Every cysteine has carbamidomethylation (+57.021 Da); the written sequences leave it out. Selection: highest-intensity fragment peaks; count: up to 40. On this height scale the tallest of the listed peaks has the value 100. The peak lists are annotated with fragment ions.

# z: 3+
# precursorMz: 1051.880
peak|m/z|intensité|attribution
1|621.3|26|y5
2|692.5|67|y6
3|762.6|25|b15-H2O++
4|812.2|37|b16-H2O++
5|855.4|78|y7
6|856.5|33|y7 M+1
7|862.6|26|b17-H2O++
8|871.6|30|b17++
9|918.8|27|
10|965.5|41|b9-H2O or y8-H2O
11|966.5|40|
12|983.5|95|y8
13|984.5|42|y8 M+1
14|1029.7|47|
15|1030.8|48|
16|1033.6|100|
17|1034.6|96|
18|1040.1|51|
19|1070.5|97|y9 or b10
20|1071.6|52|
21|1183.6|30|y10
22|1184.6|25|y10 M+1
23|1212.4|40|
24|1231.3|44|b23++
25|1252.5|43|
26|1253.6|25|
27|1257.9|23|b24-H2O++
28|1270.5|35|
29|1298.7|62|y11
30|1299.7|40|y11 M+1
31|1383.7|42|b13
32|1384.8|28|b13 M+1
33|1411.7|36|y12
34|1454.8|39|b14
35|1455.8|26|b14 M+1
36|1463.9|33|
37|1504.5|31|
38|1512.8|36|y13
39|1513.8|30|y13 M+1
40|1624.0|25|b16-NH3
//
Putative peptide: SPENVIETISSLLASVTLDLSQYAM(+15.99)DIVK isolated at M+1
Chance of being right: 60%
Next best: SPEN(+0.98)VIETISSLLASVTLDLSQYAM(+15.99)DIVK 20%
Neutral mass: 3152.618 Da (M+1 peak)

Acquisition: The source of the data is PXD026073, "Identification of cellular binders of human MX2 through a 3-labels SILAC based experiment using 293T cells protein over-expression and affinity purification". The sample comes from Homo sapiens. The study searches for cellular proteins that bind the interferon-induced antiviral protein MX2 in human 293T cells. Tagged MX2, MX1, the MX2 R11-13A mutant, GFP or GFP fused to the MX2 amino-terminal domain, or empty vector were over-expressed in cells labelled by 3-plex SILAC, affinity purified, pooled and compared by binding protein ratios. Sample details: strain: 293T; material: cell lysate; extract: streptavidin affinity purification. The protein sample was treated with trypsin for digestion. The instrument used was LTQ Orbitrap Velos. Fragment m/z values are accurate only to about 0.5.